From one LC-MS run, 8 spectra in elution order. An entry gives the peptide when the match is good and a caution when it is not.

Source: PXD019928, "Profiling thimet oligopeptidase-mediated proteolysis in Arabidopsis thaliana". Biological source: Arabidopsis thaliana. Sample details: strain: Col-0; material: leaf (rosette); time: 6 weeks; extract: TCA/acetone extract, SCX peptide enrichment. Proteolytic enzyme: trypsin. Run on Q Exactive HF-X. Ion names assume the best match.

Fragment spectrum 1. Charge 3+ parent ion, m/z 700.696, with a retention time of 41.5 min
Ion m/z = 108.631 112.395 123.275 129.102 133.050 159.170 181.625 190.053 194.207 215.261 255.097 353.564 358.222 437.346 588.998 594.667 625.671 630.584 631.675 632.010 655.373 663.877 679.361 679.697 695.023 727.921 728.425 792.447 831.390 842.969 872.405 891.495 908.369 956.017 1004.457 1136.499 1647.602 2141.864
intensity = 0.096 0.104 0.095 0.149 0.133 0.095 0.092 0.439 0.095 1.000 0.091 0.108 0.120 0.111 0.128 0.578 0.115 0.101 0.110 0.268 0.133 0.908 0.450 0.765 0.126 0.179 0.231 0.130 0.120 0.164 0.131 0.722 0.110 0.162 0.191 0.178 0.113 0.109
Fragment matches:
mz,ion
663.877,y12^2+
727.921,y13^2+
792.447,y14^2+
842.969,y15^2+
891.495,y16^2+
594.667,y16^3+
956.017,y17^2+
190.053,b1
255.097,b2-64
679.361,p-64^3+
695.023,p-17^3+
679.697,p-64^3+ iso1
728.425,y13^2+ iso1
Best candidate: (+42.01)-M(+15.99)EPTEKPSTKPSSRTLPR [90%]
Formula: C88H150N26O31S; Monoisotopic mass: 2099.0681 Da; Share of listed intensity explained: 55%; Neutral mass: 2099.066 Da

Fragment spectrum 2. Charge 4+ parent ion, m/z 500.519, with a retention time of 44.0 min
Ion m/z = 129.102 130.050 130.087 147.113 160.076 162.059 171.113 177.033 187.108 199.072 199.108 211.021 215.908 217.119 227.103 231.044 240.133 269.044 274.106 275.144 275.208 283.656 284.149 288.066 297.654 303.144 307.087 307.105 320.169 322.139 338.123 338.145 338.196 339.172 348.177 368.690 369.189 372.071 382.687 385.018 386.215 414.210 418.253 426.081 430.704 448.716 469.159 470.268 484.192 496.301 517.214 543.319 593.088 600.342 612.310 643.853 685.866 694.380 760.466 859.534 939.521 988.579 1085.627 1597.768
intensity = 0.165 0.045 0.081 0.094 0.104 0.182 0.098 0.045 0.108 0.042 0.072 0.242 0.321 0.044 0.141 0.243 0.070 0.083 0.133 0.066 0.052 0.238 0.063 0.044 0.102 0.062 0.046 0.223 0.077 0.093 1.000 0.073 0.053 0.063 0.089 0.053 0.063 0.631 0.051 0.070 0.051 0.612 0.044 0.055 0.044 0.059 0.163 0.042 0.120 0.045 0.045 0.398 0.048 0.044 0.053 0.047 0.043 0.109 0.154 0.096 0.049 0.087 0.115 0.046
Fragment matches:
mz,ion
147.113,y1
275.208,y2
760.466,y6
859.534,y7
988.579,y8
1085.627,y9
543.319,y9^2+
600.342,y10^2+
643.853,y11^2+
694.380,y12^2+
414.210,b3
612.310,b5
129.102,y1-18
130.087,y1-17
685.866,y12-17^2+
297.654,b5-18^2+
348.177,b6-18^2+
448.716,b8-18^2+
386.215,a3
Best candidate: (+42.01)-RTNPTTSNPEVSIREKK [99%]
Formula: C83H143N27O30; Monoisotopic mass: 1998.0494 Da; Share of listed intensity explained: 30%; Neutral mass: 1998.047 Da

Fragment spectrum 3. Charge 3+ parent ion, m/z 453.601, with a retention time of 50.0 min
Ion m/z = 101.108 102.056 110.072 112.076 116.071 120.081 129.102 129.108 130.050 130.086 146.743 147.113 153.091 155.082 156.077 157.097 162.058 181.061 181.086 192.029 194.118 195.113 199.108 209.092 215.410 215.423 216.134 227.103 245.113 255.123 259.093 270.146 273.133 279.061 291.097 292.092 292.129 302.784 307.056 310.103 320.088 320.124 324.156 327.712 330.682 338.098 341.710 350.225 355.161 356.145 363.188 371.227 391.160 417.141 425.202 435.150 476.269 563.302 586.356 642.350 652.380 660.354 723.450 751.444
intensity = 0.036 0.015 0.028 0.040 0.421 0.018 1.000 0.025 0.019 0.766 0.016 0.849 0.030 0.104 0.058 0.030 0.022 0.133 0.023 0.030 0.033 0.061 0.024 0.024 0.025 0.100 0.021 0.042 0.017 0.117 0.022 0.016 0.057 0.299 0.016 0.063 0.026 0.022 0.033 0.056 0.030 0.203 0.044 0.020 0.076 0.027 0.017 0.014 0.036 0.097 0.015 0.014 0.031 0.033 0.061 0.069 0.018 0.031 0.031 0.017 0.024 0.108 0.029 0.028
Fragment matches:
mz,ion
147.113,y1
363.188,y3
476.269,y4
563.302,y5
660.354,y6
330.682,y6^2+
371.227,b3
586.356,b5
350.225,b6^2+
129.102,y1-18
130.086,y1-17
642.350,y6-18
341.710,b6-17^2+
101.108,a1
102.056,imm(E)
Best candidate: KEISKIPSLSEK [99%]
Formula: C60H107N15O20; Monoisotopic mass: 1357.7817 Da; Share of listed intensity explained: 52%; Neutral mass: 1357.781 Da

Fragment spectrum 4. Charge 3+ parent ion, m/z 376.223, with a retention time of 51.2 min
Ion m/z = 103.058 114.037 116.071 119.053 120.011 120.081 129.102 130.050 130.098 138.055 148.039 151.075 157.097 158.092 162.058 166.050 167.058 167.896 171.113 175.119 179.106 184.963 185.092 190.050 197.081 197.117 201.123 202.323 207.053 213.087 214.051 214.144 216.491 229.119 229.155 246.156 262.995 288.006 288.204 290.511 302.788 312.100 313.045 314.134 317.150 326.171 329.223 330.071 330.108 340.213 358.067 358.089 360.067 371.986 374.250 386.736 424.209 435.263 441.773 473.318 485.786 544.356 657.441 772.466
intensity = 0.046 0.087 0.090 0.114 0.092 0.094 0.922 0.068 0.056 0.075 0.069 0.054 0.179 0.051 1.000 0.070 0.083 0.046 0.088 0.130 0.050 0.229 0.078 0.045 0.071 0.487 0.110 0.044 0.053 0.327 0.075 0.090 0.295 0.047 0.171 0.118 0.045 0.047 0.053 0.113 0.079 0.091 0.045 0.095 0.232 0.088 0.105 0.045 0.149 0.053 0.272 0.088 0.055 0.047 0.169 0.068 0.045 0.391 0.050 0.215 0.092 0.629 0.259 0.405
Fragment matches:
mz,ion
175.119,y1
246.156,y2
374.250,y3
473.318,y4
544.356,y5
657.441,y6
329.223,y6^2+
772.466,y7
386.736,y7^2+
435.263,y8^2+
290.511,y8^3+
485.786,y9^2+
157.097,b2
158.092,y1-17
129.102,a2
314.134,int TPD
326.171,int PDI
Best candidate: GVTPDIAVKAR [99%]
Formula: C49H87N15O15; Monoisotopic mass: 1125.6506 Da; Share of listed intensity explained: 41%; Neutral mass: 1125.647 Da

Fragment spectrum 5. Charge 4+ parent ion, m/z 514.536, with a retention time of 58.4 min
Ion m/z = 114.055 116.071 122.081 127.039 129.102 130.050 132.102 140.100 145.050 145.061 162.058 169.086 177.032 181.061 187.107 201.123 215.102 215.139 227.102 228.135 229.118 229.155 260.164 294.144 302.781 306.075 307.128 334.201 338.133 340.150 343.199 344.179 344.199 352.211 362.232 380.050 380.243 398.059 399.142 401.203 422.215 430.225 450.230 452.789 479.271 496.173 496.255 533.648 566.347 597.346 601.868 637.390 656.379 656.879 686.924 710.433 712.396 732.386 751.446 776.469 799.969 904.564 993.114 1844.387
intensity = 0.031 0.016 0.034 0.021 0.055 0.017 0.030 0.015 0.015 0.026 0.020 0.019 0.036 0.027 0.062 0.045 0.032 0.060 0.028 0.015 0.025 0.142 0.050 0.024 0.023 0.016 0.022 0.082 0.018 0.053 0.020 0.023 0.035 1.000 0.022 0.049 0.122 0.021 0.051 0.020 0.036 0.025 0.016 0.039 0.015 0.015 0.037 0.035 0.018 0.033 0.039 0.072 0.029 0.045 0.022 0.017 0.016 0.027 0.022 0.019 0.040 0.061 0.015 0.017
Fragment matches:
mz,ion
904.564,y7
452.789,y7^2+
566.347,y10^2+
601.868,y11^2+
637.390,y12^2+
686.924,y13^2+
751.446,y14^2+
799.969,y15^2+
533.648,y15^3+
114.055,b1
129.102,y1-18
Best candidate: (+42.01)-ADVEPEVAAAGVPKKRTFK [90%]
Formula: C92H151N25O28; Monoisotopic mass: 2054.1160 Da; Share of listed intensity explained: 14%; Neutral mass: 2054.115 Da

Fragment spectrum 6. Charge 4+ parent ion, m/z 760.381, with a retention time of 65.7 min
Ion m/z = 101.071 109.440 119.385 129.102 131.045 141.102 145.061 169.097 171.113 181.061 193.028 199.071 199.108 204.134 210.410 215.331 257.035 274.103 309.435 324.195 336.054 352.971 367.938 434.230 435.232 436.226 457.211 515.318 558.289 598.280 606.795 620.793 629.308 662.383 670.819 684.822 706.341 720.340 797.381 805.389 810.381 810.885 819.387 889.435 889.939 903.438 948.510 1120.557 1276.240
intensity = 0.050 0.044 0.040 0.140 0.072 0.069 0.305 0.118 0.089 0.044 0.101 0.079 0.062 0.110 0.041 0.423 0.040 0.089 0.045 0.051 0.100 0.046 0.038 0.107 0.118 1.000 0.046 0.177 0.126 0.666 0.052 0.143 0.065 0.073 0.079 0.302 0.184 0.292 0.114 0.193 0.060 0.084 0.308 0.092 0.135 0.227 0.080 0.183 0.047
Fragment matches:
mz,ion
204.134,y2
515.318,y5
662.383,y6
948.510,y9
1120.557,y11
457.211,b8^2+
620.793,b13^2+
684.822,b14^2+
720.340,b15^2+
819.387,b17^2+
903.438,b19^2+
129.102,y1-18
810.381,b17-18^2+
810.885,b17-17^2+
274.103,int DSA
101.071,imm(Q)
Best candidate: EGGRNQRDGGAAAQAPTPAIGDSAQFPTLGK [90%]
Formula: C127H204N42O45; Monoisotopic mass: 3037.4966 Da; Share of listed intensity explained: 33%; Neutral mass: 3037.495 Da

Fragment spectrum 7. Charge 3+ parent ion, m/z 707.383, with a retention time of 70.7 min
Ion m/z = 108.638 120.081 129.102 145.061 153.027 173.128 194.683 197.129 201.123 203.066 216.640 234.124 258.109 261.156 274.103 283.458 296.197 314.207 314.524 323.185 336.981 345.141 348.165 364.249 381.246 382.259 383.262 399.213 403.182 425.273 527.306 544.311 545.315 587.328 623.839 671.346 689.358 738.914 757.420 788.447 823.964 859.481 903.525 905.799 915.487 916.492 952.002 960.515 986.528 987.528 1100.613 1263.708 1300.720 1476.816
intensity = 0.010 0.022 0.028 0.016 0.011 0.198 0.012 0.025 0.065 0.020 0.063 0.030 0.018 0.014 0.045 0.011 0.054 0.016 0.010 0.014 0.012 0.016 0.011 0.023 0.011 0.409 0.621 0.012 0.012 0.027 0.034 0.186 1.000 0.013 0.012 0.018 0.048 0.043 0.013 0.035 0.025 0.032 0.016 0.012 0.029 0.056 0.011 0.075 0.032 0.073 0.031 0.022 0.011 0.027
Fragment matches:
mz,ion
261.156,y2
903.525,y8
1263.708,y11
1476.816,y14
738.914,y14^2+
788.447,y15^2+
823.964,y16^2+
859.481,y17^2+
960.515,y19^2+
201.123,b2
403.182,b4
987.528,b20^2+
129.102,y1-18
757.420,y7-18
623.839,y11-17^2+
952.002,y19-17^2+
173.128,a2
120.081,imm(F)
Best candidate: SISDAAVGGVNFVKDKTGLNK [90%]
Formula: C92H154N26O31; Monoisotopic mass: 2119.1273 Da; Share of listed intensity explained: 20%; Neutral mass: 2119.127 Da

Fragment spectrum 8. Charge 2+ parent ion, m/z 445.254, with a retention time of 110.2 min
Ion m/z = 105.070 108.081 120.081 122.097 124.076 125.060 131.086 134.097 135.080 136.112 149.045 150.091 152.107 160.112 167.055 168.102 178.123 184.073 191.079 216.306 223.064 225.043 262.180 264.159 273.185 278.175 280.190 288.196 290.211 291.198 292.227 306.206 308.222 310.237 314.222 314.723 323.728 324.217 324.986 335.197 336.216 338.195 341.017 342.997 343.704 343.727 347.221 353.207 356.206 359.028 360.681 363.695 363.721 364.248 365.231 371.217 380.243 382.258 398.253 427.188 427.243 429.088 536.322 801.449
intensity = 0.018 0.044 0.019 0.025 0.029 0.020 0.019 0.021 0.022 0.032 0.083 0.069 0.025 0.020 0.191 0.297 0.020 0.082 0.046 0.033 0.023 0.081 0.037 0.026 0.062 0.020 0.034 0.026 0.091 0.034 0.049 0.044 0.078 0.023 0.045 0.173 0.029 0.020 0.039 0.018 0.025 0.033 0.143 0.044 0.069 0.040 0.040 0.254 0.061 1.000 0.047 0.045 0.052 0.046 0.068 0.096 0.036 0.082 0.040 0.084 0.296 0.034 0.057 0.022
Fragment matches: none made
Best candidate: no confident match
Neutral mass: 888.493 Da